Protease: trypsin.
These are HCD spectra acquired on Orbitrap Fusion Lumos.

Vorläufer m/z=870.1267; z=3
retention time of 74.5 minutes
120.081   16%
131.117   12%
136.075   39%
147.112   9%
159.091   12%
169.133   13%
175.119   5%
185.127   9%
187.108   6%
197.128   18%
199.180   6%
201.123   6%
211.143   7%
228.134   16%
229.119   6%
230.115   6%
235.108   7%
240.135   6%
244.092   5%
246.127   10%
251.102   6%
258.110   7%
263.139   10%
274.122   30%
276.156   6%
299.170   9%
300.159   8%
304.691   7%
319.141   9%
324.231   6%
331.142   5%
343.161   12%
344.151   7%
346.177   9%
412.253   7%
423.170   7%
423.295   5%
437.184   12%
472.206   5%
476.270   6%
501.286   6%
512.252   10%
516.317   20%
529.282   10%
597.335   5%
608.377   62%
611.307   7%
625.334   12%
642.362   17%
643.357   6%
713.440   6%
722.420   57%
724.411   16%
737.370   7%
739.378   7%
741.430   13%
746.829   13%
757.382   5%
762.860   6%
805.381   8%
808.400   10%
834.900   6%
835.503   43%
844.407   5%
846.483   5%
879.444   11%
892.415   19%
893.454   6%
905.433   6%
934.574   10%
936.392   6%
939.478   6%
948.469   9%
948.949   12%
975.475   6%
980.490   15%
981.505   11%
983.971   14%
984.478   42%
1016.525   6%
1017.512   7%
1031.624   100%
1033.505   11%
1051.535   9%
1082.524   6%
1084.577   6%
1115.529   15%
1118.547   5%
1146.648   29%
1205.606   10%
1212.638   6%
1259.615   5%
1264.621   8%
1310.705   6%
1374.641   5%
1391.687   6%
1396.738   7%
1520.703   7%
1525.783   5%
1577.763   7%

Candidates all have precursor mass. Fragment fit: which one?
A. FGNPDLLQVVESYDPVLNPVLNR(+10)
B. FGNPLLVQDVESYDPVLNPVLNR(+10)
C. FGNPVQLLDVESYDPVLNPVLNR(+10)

Option B, FGNPLLVQDVESYDPVLNPVLNR(+10).

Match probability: 99%
Peak identities:
| m/z | ion |
|---|---|
| 185.13 | y1 |
| 299.17 | y2 |
| 412.25 | y3 |
| 608.38 | y5 |
| 304.69 | y5++ |
| 722.42 | y6 |
| 835.50 | y7 |
| 934.57 | y8 |
| 1031.62 | y9 |
| 516.32 | y9++ |
| 1146.65 | y10 |
| 1396.74 | y12 |
| 1525.78 | y13 |
| 319.14 | b3 |
| 529.28 | b5 |
| 642.36 | b6 |
| 741.43 | b7 |
| 1212.64 | b11 |
| 1577.76 | b14 |
| 512.25 | b5-NH3 |
| 625.33 | b6-NH3 |
| 724.41 | b7-NH3 |
| 501.29 | a5 |
| 713.44 | a7 |
| 169.13 | int(PV-CO) |
| 197.13 | int(PV) |
| 201.12 | int(VE-CO) |
| 211.14 | int(PL) |
| 228.13 | int(VQ) |
| 229.12 | int(VE) |
| 244.09 | int(QD) |
| 251.10 | int(SY) |
| 324.23 | int(PLL) |
| 343.16 | int(VQD) |
| 423.30 | int(PLLV) |
| 472.21 | int(QDVE) |
| 120.08 | immonium F |
| 136.08 | immonium Y |